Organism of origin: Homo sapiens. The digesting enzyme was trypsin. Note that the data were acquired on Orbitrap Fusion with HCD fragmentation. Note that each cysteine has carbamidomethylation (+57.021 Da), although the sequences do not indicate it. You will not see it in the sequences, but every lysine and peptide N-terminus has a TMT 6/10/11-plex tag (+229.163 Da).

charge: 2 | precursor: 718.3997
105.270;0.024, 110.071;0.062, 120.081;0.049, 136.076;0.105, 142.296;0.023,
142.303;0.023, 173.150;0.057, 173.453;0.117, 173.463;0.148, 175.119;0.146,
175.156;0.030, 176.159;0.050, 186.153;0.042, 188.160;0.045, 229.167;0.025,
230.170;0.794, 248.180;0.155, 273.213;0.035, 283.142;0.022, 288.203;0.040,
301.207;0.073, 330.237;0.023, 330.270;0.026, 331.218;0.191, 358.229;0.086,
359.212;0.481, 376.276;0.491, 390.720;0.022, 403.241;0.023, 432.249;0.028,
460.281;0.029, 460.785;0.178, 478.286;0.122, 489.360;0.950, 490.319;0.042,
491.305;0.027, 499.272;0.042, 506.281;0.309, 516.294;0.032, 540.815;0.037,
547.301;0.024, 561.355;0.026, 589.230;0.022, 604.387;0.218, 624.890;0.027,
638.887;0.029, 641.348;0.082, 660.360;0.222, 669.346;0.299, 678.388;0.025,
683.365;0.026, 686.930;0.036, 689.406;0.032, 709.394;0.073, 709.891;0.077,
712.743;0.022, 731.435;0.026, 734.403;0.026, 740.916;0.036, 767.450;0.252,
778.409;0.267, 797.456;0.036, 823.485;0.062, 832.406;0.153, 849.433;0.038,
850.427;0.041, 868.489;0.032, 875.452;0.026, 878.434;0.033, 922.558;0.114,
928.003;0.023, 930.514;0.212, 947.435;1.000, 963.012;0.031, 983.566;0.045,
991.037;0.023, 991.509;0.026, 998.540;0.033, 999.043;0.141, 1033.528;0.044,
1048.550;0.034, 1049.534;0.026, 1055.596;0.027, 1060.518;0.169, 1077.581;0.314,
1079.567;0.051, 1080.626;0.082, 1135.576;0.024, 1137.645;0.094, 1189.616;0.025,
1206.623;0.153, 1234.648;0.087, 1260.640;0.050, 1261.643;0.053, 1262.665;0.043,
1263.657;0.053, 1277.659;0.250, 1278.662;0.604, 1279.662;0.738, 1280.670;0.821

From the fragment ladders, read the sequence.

For precursor m/z 718.3997 and charge 2+: neutral mass 1434.785 Da.

y ions in order from the C-terminus, measured from water plus a proton (19.018):
y1 376.276: +357.258 = K(+229.16)
y2 489.360: +113.084 = L/I
y3 604.387: +115.027 = D
y4 767.450: +163.063 = Y
y5 930.514: +163.064 = Y
y6 1077.581: +147.067 = F
From the final y ion to the whole peptide (MH+): 358.21 = E with the terminal +229.16

b ions: N-terminus first, starting mass one proton (1.007):
b1 359.212: +358.205 = E with the terminal +229.16
b2 506.281: +147.069 = F
b3 669.346: +163.065 = Y
b4 832.406: +163.060 = Y
b5 947.435: +115.029 = D
b6 1060.518: +113.083 = L/I
The gap from the last b ion to the whole peptide (MH+, less water) is 357.26, which corresponds to K(+229.16)

The matched sequence, EFYYDIK, has a theoretical mass of 1434.780 Da. The ladders do not distinguish L from I.

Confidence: 0.99
Explained peaks: 947.44 [b5], 489.36 [y2], 230.17 [cleaved tag], 376.28 [y1], 359.21 [b1], 1077.58 [y6], 506.28 [b2], 669.35 [b3], 767.45 [y4], 604.39 [y3], 930.51 [y5], 331.22 [a1], 1060.52 [b6], 832.41 [b4], 478.29 [a2], 136.08 [immonium Y], 641.35 [a3], 709.89 [parent-17^2+], 709.39 [parent-18^2+], 120.08 [immonium F], 589.23 [internal-FYYD]